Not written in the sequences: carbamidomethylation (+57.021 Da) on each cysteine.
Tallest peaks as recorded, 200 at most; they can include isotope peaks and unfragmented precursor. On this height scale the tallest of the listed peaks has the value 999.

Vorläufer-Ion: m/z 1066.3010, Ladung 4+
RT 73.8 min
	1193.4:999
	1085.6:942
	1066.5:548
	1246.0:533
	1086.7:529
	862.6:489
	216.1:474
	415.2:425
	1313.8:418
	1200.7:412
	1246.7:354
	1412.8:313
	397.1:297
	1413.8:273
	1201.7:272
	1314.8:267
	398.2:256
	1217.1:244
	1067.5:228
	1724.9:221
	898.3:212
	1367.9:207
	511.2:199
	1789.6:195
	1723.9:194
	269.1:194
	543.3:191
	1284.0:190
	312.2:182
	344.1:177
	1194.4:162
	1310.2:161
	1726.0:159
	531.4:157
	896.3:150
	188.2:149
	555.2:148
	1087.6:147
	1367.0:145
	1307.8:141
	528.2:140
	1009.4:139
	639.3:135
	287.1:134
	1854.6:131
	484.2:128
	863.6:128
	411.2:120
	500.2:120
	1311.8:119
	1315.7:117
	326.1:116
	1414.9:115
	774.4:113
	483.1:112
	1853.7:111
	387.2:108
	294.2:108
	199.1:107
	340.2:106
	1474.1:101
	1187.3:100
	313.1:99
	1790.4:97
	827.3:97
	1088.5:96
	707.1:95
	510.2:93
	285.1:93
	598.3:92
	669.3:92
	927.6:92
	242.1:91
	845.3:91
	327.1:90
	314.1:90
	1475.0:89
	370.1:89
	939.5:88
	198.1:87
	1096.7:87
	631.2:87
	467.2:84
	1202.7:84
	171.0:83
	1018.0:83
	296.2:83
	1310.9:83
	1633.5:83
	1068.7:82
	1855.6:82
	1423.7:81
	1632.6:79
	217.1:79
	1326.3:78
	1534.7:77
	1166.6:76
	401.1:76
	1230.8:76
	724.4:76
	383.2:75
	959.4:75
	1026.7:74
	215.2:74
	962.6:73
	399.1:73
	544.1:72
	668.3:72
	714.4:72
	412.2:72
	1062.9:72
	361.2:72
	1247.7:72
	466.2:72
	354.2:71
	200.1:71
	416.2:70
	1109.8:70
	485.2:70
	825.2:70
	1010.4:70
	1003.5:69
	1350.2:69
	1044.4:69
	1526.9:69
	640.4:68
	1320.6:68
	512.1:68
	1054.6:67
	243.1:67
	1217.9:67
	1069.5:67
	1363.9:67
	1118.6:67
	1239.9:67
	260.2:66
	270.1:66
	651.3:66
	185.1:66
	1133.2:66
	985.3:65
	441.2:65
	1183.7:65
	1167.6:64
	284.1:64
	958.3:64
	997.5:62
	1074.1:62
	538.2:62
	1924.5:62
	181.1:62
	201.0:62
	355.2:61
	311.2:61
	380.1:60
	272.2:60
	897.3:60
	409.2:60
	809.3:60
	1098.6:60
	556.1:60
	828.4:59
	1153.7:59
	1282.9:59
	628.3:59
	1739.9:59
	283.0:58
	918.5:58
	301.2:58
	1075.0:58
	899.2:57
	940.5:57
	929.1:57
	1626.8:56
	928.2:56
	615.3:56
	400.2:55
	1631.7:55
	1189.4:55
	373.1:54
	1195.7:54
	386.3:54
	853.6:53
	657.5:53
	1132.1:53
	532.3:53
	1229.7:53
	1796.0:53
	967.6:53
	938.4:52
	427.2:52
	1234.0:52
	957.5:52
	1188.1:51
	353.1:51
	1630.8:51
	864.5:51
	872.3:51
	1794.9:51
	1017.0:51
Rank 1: NTAGAISAPSESTETIICKDEYEAPTIVLDPTIKDGLTIK
P(correct): 99%
Competing matches: none found
Modified residues: only the fixed ones; Calculated mass: 4261.1563 Da; Precursor mass error: +4.4 ppm; Backbone bonds with an ion: 19 of 39; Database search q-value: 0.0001; Source protein: Titin (TTN, Q8WZ42); Precursor neutral mass: 4261.175 Da; Residues whose order the peaks leave open: N1-T2, P9-E14, I16-E23, P25-I27, P31-I33, K34-D35, G36-L37, I39-K40
Marked peaks: 260.2 = y2, 361.2 = y3, 531.4 = y5, 774.4 = y7, 1085.6 = y10, 543.3 = y10++, 1200.7 = y11, 1313.8 = y12, 1412.8 = y13, 707.1 = y13++, 1723.9 = y16, 862.6 = y16++, 898.3 = y17++, 1423.7 = y25++, 1474.1 = y26++, 1193.4 = y32+++, 1246.0 = y34+++, 1924.5 = y35++, 216.1 = b2, 287.1 = b3, 344.1 = b4, 415.2 = b5, 528.2 = b6, 615.3 = b7, 1183.7 = y11-NH3, 198.1 = b2-H2O, 269.1 = b3-H2O, 326.1 = b4-H2O, 397.1 = b5-H2O, 510.2 = b6-H2O, 511.2 = b6-NH3, 598.3 = b7-NH3, 668.3 = b8-H2O, 188.2 = a2, 387.2 = a5, 416.2 = b5 isotope, 512.1 = b6-NH3 isotope, 532.3 = y5 isotope, 1086.7 = y10 isotope, 1201.7 = y11 isotope, 1314.8 = y12 isotope, 1413.8 = y13 isotope, 1724.9 = y16 isotope

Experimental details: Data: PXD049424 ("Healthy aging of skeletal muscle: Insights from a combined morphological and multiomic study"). Species of origin: Homo sapiens. Cryosections lysed in SDS buffer with sonication, reduced (TCEP), alkylated (IAA), S-Trap trypsin digestion; nano-LC C18 120 min gradient, DIA acquisition on Orbitrap with iRT standards; MaxQuant library-based LFQ. Sample conditions: material: skeletal muscle biopsy; clinical group: healthy (no neuromuscular disorder); extract: whole tissue protein lysate, tryptic digest. Peptides were generated by digestion with trypsin. Spectra were acquired by HCD fragmentation; the instrument was Orbitrap Fusion Lumos. Fragment masses are of low resolution, good to about 0.5 m/z.